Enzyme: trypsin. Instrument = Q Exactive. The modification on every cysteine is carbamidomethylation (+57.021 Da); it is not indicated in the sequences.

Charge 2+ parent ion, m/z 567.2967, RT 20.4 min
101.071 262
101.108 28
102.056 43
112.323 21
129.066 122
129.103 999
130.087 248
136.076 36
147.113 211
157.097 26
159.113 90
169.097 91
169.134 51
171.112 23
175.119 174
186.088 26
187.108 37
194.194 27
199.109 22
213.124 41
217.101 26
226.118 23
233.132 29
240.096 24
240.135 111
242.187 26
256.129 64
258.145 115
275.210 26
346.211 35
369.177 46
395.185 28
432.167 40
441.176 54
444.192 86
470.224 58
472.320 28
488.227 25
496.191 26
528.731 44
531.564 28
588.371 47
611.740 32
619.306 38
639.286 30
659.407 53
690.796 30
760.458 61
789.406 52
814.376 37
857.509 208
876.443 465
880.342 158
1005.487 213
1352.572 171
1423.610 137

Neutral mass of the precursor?
1132.579 Da, i.e. (m/z − 1.00728) × 2.

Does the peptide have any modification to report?
No modification to report.

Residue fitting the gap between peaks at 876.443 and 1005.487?
With a residue mass of 129.043, glutamate (E) matches the gap of 129.044.

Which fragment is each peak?
175.119 y1 +R
619.306 y5
789.406 y7 +GL
876.443 y8 +S
1005.487 y9 +E
258.145 b2 +KE
240.135 b2-H2O
101.108 a1
102.056 imm. E

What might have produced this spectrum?
KESGLEVTDR
Reliability: high
Another precursor seems to contribute: VSSPTAAEIKK, 2+, precursor 565.83. Ions: y1 147.113, b2 187.108, y2 275.210, y5 588.371, y6 659.407, y7 760.458, y8 857.509